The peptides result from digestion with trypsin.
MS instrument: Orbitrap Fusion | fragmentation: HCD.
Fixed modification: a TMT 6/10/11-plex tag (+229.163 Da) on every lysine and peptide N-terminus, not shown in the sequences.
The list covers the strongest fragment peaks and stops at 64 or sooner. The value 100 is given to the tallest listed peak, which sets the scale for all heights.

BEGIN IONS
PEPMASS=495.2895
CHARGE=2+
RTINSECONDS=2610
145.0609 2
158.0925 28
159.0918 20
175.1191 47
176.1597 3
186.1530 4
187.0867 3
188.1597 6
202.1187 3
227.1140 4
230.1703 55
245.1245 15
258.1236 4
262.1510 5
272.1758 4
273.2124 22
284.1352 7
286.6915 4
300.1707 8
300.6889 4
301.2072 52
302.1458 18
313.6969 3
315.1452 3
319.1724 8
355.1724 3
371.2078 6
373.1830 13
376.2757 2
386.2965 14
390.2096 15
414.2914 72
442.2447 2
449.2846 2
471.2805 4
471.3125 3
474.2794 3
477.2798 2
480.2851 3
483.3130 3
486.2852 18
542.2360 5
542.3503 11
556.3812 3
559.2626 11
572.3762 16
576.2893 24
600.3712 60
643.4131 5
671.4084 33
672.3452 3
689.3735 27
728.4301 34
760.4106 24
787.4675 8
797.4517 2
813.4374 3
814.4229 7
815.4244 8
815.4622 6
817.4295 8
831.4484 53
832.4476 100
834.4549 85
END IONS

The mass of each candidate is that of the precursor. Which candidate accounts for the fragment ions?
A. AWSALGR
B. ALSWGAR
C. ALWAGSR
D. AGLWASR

Answer: C

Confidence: firm, 99%
Fragment matches:
internal GS 145.0609
y1-NH3 158.0925
Imm-W 159.0918
y1 175.1191
intact tag 230.1703
y2-NH3 245.1245
internal WA 258.1236
y2 262.1510
internal LW-CO 272.1758
a1 273.2124
internal LW 300.1707
b1 301.2072
y3-NH3 302.1458
internal WAG 315.1452
y3 319.1724
internal LWA 371.2078
y4-NH3 373.1830
a2 386.2965
y4 390.2096
b2 414.2914
prec-H2O²⁺ 486.2852
y5-NH3 559.2626
a3 572.3762
y5 576.2893
b3 600.3712
a4 643.4131
b4 671.4084
y6-NH3 672.3452
y6 689.3735
b5 728.4301
a6 787.4675
b6-H2O 797.4517
b6 815.4622